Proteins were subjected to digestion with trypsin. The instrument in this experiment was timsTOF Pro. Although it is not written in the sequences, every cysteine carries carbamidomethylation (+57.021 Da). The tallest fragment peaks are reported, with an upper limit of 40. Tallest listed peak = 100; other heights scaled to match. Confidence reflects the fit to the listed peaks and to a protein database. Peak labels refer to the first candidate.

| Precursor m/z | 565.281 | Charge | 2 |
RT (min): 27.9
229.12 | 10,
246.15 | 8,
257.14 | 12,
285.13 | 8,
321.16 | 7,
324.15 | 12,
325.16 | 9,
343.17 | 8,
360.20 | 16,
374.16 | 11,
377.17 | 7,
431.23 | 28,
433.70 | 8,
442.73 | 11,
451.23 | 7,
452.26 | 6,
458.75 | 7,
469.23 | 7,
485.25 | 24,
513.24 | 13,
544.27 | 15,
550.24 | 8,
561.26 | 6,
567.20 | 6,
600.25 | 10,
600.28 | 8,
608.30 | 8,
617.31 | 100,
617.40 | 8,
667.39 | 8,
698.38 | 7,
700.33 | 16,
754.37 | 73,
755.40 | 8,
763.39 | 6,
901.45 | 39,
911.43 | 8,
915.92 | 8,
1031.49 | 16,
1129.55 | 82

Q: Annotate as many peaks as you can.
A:
229.12	b2
246.15	y2
257.14	int(FH-CO)
285.13	int(FH)
324.15	int(HW)
343.17	y4-NH3
360.20	y4
431.23	y5
433.70	b8-H2O^2
451.23	y8^2
469.23	b9-H2O^2
485.25	a4
513.24	b4
600.28	y6-NH3
617.31	y6
754.37	y7
901.45	y8
1129.55	precursor

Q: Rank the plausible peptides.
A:
#1 VEFHWAGGAR - 99%

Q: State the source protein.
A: Endoglucanase H (CCNA_02137, A0A0H3C9N9), residues 50 to 59.

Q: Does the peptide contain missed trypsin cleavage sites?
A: No missed cleavages.

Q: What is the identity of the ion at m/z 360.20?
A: At m/z 360.20 the ion is y4, which denotes the last 4 residues (GGAR), charge 1+.